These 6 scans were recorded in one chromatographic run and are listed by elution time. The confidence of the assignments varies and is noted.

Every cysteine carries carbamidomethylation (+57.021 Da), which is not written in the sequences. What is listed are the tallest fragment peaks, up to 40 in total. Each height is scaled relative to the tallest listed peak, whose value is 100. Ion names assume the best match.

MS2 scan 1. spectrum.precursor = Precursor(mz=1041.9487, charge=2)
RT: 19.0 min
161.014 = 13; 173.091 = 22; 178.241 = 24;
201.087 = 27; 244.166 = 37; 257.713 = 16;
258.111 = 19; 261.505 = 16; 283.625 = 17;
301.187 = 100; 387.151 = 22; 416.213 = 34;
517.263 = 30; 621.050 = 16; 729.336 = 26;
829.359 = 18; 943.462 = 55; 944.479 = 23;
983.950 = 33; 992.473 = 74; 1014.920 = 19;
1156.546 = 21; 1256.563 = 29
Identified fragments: 244.166 (y2 +PK), 301.187 (y3 +G), 416.213 (y4 +N[+0.9840]), 517.263 (y5 +T), 729.336 (y7 +PD), 201.087 (b2 +AE), 387.151 (b4 +AD), 829.359 (b9), 1156.546 (y11-H3PO4), 1256.563 (b13-H3PO4), 173.091 (a2), 258.111 (ADA internal)
Top candidate: AEADASGNLT[+79.9663]KESPDTN[+0.9840]GPK
Estimated confidence: strong, 90%
Also possible: none in contention

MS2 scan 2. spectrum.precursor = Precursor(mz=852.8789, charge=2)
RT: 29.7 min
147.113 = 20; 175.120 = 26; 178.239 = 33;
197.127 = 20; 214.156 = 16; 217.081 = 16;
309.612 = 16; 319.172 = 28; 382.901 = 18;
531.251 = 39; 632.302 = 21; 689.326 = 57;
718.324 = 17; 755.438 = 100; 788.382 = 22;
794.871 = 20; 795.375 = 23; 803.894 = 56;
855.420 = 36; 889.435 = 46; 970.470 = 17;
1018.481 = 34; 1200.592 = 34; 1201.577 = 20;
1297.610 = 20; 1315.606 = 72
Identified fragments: 175.120 (y1 +R), 319.172 (y3 +SG), 531.251 (y5 +PD), 632.302 (y6 +T), 689.326 (y7 +G), 788.382 (y8 +V), 889.435 (y9 +T), 1018.481 (y10 +E), 1200.592 (y12-H3PO4)
Top candidate: YKNS[+79.9663]LETVGTPDSGR via the M+1 peak
Estimated confidence: weak, 55%
Also possible: Y[+79.9663]KN[+0.9840]SLETVGTPDSGR [very weak, 35%]

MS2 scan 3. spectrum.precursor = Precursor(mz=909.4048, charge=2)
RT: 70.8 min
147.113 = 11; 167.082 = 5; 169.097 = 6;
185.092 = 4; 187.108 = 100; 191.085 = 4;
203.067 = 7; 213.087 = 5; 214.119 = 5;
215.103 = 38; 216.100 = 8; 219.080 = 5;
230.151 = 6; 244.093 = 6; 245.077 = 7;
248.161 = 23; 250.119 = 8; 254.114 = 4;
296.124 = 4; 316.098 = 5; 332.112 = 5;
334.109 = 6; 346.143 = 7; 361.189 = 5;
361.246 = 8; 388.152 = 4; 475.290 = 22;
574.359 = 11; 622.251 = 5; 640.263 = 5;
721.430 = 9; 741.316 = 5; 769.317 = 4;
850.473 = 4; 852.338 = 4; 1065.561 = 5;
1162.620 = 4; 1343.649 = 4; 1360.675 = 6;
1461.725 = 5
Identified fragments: 147.113 (y1 +K), 248.161 (y2 +T), 361.246 (y3 +I), 475.290 (y4 +N), 574.359 (y5 +V), 721.430 (y6 +F), 850.473 (y7 +E), 1065.561 (y9 +SQ), 1162.620 (y10 +P), 230.151 (y2-H2O), 1360.675 (y12-H3PO4), 1461.725 (y13-H3PO4), 361.189 (FVN internal)
Top candidate: EETES[+79.9663]PSQEFVNITK
Estimated confidence: strong, 85%
Also possible: none in contention

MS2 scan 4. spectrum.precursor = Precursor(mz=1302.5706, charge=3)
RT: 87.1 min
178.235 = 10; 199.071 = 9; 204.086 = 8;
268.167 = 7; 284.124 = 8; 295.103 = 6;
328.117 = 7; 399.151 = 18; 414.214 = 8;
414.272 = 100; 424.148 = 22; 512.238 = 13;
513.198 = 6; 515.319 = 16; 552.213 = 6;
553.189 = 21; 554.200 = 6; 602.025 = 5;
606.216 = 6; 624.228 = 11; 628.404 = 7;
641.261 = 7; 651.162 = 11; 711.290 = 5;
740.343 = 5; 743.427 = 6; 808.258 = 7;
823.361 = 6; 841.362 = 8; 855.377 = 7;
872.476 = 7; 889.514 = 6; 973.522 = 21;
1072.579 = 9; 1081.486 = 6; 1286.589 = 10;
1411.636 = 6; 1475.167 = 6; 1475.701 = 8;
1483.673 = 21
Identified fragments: 414.272 (y4), 515.319 (y5 +T), 628.404 (y6 +L), 743.427 (y7 +D), 872.476 (y8 +E), 973.522 (y9 +T), 1483.673 (y26(2+)), 1475.167 (y26-NH3(2+)), 651.162 (b5-NH3), 808.258 (b7-H2O), 841.362 (b8-H3PO4), 268.167 (LPG internal), 284.124 (PGE internal), 399.151 (PGED internal), 512.238 (PGEDI internal)
Top candidate: QNS[+79.9663]EEASLPGEDIVEDNKSCNCEFVTEDLTPGLK via the M+1 peak
Estimated confidence: moderate, 75%
Also possible: QNSEEAS[+79.9663]LPGEDIVEDNKSCNCEFVTEDLTPGLK via the M+1 peak [very weak, 15%]
Too few site-determining ions to place the modification firmly.

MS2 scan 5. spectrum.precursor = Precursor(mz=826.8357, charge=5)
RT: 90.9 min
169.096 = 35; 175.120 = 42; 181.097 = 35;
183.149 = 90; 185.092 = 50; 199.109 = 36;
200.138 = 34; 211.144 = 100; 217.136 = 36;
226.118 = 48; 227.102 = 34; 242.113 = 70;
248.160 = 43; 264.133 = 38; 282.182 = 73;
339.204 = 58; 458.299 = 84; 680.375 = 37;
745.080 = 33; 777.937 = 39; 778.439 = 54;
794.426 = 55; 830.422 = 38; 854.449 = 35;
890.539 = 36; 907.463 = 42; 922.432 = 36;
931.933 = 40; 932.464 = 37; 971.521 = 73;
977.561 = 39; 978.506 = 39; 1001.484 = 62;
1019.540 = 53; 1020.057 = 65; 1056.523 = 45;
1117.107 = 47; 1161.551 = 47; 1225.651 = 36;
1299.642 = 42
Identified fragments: 248.160 (y2 +TK), 458.299 (y4 +PI), 890.539 (y8), 977.561 (y9 +S), 971.521 (y17(2+)), 1020.057 (y18(2+) +P), 680.375 (y18(3+)), 1117.107 (y20(2+) +PP), 745.080 (y20(3+)), 1056.523 (y29(3+)), 1225.651 (y11-NH3), 282.182 (APL internal), 339.204 (PLQ internal)
Top candidate: TAPLAPLQNGPS[+79.9663]LASKPSSPPPPQQ[+0.9840]FVVQHSLFATPITK
Estimated confidence: very weak, 15%
Also possible: TAPLAPLQNGPS[+79.9663]LASKPSSPPPPQ[+0.9840]QFVVQHSLFATPITK [very weak, 15%]; TAPLAPLQNGPS[+79.9663]LASKPSSPPPPQQFVVQ[+0.9840]HSLFATPITK [very weak, 15%]

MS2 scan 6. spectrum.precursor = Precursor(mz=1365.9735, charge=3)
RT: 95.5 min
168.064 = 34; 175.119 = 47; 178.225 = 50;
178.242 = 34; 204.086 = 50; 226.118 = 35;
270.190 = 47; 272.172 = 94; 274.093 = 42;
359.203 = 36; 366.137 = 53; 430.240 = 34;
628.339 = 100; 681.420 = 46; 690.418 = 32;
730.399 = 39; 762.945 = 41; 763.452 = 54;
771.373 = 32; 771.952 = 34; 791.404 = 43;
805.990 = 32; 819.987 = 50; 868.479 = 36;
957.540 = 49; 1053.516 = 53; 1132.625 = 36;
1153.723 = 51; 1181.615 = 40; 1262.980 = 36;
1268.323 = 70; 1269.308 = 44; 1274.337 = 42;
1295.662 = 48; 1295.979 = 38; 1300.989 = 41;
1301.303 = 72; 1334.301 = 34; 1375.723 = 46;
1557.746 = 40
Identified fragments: 175.119 (y1 +R), 272.172 (y2 +P), 359.203 (y3 +S), 430.240 (y4 +A), 628.339 (y6 +PT), 270.190 (b2 +RL), 791.404 (b6), 730.399 (b12(2+)), 868.479 (b14(2+) +YL), 1053.516 (y10-H3PO4), 1153.723 (b10-H3PO4), 681.420 (b12-H3PO4(2+)), 762.945 (b13-H3PO4(2+)), 763.452 (b13-H3PO4(2+) isotope)
Top candidate: RLS[+79.9663]LQLPILHHAYLPSIGGVDASCVS[+79.9663]PCVS[+79.9663]PTASPR
Estimated confidence: moderate, 65%
Also possible: RLS[+79.9663]LQLPILHHAYLPSIGGVDAS[+79.9663]CVSPCVS[+79.9663]PTASPR [very weak, 10%]; RLS[+79.9663]LQLPILHHAYLPS[+79.9663]IGGVDASCVSPCVS[+79.9663]PTASPR [very weak, 10%]
Too few site-determining ions to place the modification firmly.

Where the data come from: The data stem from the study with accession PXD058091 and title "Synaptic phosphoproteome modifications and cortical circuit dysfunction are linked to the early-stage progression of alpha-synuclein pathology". The sample comes from Mus musculus. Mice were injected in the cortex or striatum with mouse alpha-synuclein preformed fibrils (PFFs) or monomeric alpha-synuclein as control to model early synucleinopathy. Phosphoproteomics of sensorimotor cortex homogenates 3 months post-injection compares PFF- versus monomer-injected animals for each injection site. Sample details: strain: C57; material: sensorimotor cortex homogenate; treatment: alpha-synuclein preformed fibrils; time: 3 months post-injection; extract: phosphopeptide enrichment (PolyMAC). Peptides were generated by digestion with trypsin. Which instrument and fragmentation? Orbitrap Fusion Lumos and HCD.